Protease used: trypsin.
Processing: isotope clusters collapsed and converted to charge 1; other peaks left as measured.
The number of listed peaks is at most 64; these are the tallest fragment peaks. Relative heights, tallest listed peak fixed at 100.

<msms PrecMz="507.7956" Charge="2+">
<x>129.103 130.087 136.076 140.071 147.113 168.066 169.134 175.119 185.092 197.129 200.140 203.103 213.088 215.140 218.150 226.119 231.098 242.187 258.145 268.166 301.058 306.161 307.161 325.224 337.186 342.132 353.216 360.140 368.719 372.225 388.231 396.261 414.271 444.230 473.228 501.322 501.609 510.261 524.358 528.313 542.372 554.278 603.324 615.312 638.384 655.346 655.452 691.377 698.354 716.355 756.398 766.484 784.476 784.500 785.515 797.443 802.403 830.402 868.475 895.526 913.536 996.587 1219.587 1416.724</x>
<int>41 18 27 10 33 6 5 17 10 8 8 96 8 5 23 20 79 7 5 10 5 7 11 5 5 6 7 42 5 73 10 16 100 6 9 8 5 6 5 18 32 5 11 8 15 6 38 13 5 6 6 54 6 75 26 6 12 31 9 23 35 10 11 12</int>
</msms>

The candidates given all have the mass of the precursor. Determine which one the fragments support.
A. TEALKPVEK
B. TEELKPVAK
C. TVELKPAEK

Answer: B, TEELKPVAK.

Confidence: near certain, 99%
Identified fragments:
mz,ion
129.10,y1-H2O
130.09,y1-NH3
147.11,y1
169.13,internal PV-CO
197.13,internal PV
200.14,y2-H2O
203.10,a2
213.09,b2-H2O
218.15,y2
231.10,b2
242.19,internal LK
268.17,internal PVA
325.22,internal KPV
342.13,b3-H2O
360.14,b3
396.26,y4-H2O
414.27,y4
473.23,b4
542.37,y5
655.45,y6
766.48,y7-H2O
784.50,y7
797.44,b7
868.48,b8
895.53,y8-H2O
913.54,y8